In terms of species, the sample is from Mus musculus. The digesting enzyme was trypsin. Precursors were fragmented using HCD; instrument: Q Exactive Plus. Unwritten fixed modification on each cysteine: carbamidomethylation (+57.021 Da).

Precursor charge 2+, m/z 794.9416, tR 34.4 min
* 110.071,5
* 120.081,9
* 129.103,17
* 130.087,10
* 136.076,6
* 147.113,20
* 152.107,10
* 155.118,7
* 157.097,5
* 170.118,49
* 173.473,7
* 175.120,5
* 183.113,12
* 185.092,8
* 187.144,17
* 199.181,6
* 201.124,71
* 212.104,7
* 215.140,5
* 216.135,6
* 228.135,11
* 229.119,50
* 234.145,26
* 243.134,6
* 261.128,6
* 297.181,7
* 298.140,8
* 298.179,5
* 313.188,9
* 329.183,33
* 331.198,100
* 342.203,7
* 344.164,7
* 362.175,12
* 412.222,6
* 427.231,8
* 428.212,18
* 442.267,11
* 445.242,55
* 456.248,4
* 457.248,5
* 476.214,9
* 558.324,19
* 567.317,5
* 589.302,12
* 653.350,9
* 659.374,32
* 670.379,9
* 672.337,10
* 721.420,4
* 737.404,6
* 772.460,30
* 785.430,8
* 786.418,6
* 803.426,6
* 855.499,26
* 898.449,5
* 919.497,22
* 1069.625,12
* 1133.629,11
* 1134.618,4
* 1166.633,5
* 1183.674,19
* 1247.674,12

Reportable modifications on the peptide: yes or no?
Yes. To be listed: hydroxyisobutyrylation on K5 and oxidation on M6.

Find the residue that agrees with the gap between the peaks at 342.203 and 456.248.
With a residue mass of 114.043, asparagine (N) matches the gap of 114.045.

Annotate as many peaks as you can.
147.113 [y1+ +K]; 234.145 [y2+ +S]; 331.198 [y3+ +P]; 445.242 [y4+ +N]; 558.324 [y5+ +I]; 659.374 [y6+ +T]; 772.460 [y7+ +L]; 919.497 [y8+ +M(ox)]; 1133.629 [y9+ +K(hib)]; 567.317 [y9++]; 1247.674 [y10+ +N]; 229.119 [b2+ +DL]; 342.203 [b3+ +I]; 456.248 [b4+ +N]; 670.379 [b5+ +K(hib)]; 129.103 [y1-H2O+]; 130.087 [y1-NH3+]; 216.135 [y2-H2O+]; 313.188 [y3-H2O+]; 427.231 [y4-H2O+]; 428.212 [y4-NH3+]; 855.499 [y8-CH4SO+]; 1069.625 [y9-CH4SO+]; 1183.674 [y10-CH4SO+]; 653.350 [b5-NH3+]; 201.124 [a2+]; 786.418 [p-NH3++]; 157.097 [int(PS-CO)]; 185.092 [int(PS)]; 187.144 [int(LT-CO)]; 212.104 [int(NP)]; 215.140 [int(LT)]; 228.135 [int(IN)]; 261.128 [int(M(ox)L)]; 329.183 [int(NK(hib))]; 362.175 [int(K(hib)M(ox))]; 412.222 [int(INPS)]; 442.267 [int(INK(hib))]; 589.302 [int(INK(hib)M(ox))]

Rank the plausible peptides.
DLINK(hib)M(ox)LTINPSK, probability 0.90

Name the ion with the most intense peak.
The peak at m/z 331.198 is y3+: the last 3 residues (PSK), charge 1+.

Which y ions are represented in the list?
y1, y2, y3, y4, y5, y6, y7, y8, y9 and y10.

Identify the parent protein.
Calcium/calmodulin-dependent protein kinase type II subunit alpha (Camk2a, P11798), residues 246 to 258.

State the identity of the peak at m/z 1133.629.
Ion y9+ is the peak at m/z 1133.629: the last 9 residues (KMLTINPSK), charge 1+.